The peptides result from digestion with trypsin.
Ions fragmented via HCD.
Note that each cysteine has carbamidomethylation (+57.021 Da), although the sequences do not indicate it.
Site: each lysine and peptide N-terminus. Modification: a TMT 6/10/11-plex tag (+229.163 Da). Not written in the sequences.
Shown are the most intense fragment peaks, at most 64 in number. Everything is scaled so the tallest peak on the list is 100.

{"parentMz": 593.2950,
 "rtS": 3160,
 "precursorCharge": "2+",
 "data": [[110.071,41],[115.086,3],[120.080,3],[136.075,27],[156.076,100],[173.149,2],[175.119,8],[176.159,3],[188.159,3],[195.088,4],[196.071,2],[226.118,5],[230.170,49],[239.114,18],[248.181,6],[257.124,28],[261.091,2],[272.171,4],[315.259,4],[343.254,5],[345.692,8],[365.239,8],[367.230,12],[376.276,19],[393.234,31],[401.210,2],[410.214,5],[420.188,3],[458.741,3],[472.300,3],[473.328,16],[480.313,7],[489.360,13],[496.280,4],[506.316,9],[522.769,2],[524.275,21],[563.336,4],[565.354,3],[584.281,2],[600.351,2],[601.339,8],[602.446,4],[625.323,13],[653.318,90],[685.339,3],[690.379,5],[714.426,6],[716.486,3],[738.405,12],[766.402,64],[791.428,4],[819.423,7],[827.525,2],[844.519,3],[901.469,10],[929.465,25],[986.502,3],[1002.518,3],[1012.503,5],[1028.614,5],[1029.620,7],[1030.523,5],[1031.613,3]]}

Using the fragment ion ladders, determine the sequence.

Precursor (2+) at m/z 593.2950: neutral mass 1184.575 Da.

y ladder as read from the C-terminus, with water plus a proton (19.018) as the base:
y1 156.076: +137.058 = H
y2 257.124: +101.048 = T
y3 420.188: +163.064 = Y
Gap between the last y ion and the whole peptide (MH+): 765.39 = a gap, left open

The b series is read from the N-terminus and starts from a proton (1.007):
b1 393.234: +392.227 = Y with the terminal +229.16
b2 524.275: +131.041 = M
b3 653.318: +129.043 = E
b4 766.402: +113.084 = L/I
b5 929.465: +163.063 = Y
Step from the final b ion to the whole peptide (MH+ - H2O): 238.11 = a gap that could be H + T

The peptide matched here is YMELYTH; its mass is calculated as 1184.574 Da. Note that the steps do not separate L from I.

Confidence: 0.98
Fragment matches: 156.076 [y(1)], 257.124 [y(2)], 420.188 [y(3)], 393.234 [b(1)], 524.275 [b(2)], 653.318 [b(3)], 766.402 [b(4)], 929.465 [b(5)], 239.114 [y(2)-18], 1012.503 [b(6)-18], 365.239 [a(1)], 496.280 [a(2)], 625.323 [a(3)], 738.405 [a(4)], 901.469 [a(5)], 261.091 [int ME], 110.071 [Imm-H], 136.075 [Imm-Y], 230.170 [intact tag]